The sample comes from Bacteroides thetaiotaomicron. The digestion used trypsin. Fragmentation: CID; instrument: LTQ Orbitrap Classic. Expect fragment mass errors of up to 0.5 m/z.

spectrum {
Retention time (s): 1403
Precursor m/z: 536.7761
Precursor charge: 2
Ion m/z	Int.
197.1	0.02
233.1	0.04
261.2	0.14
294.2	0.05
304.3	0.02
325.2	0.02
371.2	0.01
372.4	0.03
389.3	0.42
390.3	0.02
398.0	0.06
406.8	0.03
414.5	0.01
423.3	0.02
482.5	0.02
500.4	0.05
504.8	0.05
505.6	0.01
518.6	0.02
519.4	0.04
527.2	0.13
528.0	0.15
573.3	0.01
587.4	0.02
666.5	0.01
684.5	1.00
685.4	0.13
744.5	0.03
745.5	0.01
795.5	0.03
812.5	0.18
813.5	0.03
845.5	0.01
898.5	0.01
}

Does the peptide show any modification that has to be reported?
The answer is yes: oxidation on M1.

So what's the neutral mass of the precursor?
That works out to 1071.538 Da: (m/z − 1.00728) × 2.

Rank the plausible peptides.
M(+15.99)LQPSPVER
Match confidence: 99%
Lower-ranked matches: none in contention

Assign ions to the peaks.
a2 = 233.1 | b2 = 261.2 | y5++ = 294.2 | y2 = 304.3 | b3-H2O = 371.2 | b3-NH3 = 372.4 | b3 = 389.3 | b3 M+1 = 390.3 | y7-H2O++ = 398.0 | y7++ = 406.8 | y4 = 500.4 | precursor-H2O++ = 528.0 | y6-H2O = 666.5 | y6 = 684.5 | y6 M+1 = 685.4 | y7-NH3 = 795.5 | y7 = 812.5 | y7 M+1 = 813.5 | b8 = 898.5

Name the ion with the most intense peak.
The ion at m/z 684.5 is y6, corresponding to the last 6 residues (PSPVER), charge 1+.